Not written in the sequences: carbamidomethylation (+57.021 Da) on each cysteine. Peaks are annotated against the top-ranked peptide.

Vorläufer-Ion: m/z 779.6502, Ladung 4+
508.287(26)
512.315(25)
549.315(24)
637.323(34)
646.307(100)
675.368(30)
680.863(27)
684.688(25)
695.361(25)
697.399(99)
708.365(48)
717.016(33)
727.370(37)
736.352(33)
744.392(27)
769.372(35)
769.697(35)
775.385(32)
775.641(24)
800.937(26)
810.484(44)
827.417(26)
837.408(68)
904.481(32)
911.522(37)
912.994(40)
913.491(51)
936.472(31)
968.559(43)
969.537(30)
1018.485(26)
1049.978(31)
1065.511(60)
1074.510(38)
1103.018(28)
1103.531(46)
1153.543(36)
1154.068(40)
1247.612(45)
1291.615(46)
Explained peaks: 508.287 is y4, 637.323 is y5, 708.365 is y6, 837.408 is y7, 936.472 is y8, 1065.511 is y9, 1291.615 is y11, 646.307 is y11^2, 1074.510 is y19^2, 1103.018 is y20^2, 1153.543 is y21^2, 769.372 is y21^3, 512.315 is b4, 697.399 is b6, 810.484 is b7, 911.522 is b8, 968.559 is b9, 744.392 is b14^2, 800.937 is b15^2, 912.994 is b17^2, 727.370 is b20^3, 904.481 is b17-NH3^2, 775.385 is p-NH3^4, 775.641 is p-NH3^4 13C, 913.491 is b17^2 13C
Call: RLLEQGITGPEGHVLSHPEEVEAEAVYR, probability 99%
Formula: C136H215N39O45 | Calculated mass: 3114.5734 Da | Precursor mass error: -0.6 ppm | Explained intensity: 69% | Cleavages seen: 14 of 27 | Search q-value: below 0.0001 | Protein's organism: Mus musculus | Neutral mass: 3114.572 Da | Residues the ladder does not order: R1-E4, Q5-G6, P10-V14, S16-H17, P18-E19, A25-R28

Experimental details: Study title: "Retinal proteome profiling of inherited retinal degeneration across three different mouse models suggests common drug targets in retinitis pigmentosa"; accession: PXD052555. The material is from Mus musculus. Frozen retinas ground in liquid nitrogen, lysed in SDC buffer, reduced with TCEP, alkylated with chloroacetamide, digested with Lys-C and trypsin, desalted on C18; label-free DDA LC-MS/MS on Q Exactive, MaxQuant/MaxLFQ quantification. Sample details: material: retina; genotype: Pde6b rd10 homozygous; health: retinitis pigmentosa model; time: postnatal day 38; setting: dark rearing to postnatal day 28, then cyclic light rearing for 9 days; sex: male. The digestion used trypsin. Spectra were recorded on Q Exactive using HCD fragmentation.